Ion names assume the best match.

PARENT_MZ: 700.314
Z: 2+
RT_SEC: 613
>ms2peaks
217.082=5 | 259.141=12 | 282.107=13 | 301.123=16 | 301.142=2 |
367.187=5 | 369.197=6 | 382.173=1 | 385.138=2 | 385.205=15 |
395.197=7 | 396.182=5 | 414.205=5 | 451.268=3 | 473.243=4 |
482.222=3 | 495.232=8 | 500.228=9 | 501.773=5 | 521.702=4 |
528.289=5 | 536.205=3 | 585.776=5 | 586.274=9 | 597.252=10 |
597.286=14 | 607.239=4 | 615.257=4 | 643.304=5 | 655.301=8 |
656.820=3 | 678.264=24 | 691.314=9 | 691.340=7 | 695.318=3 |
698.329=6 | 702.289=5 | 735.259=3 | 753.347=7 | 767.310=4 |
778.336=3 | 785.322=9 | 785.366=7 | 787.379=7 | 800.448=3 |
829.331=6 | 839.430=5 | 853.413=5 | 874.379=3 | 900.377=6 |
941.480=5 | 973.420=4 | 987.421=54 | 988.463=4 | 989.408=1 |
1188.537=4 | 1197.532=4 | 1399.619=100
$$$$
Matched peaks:
  597.286 y5
  698.329 y6 +T
  785.366 y7 +S
  900.377 y8 +D
  987.421 y9 +S
  500.228 b5
  615.257 b6 +D
  702.289 b7 +S
  282.107 b3-H2O
  395.197 b4-H2O
  482.222 b5-H2O
  597.252 b6-H2O
  785.322 b8-H2O
  691.314 prec-H2O²⁺
  1399.619 prec
  385.205 int PSIS
Top hit: DPSISDSTSYAEK - 90%
Mods: none | Chemical formula: C58H90N14O26 | Monoisotopic mass: 1398.6151 Da | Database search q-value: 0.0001

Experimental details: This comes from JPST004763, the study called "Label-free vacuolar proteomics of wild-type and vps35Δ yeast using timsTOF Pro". Sample from Saccharomyces cerevisiae. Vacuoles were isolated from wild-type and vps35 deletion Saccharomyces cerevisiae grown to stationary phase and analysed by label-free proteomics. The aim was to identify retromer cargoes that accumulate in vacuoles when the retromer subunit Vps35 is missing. Conditions of this sample: strain: BY4741; material: isolated vacuoles; genotype: vps35 deletion; time: stationary phase. The digestion used trypsin. Data acquired on timsTOF Pro.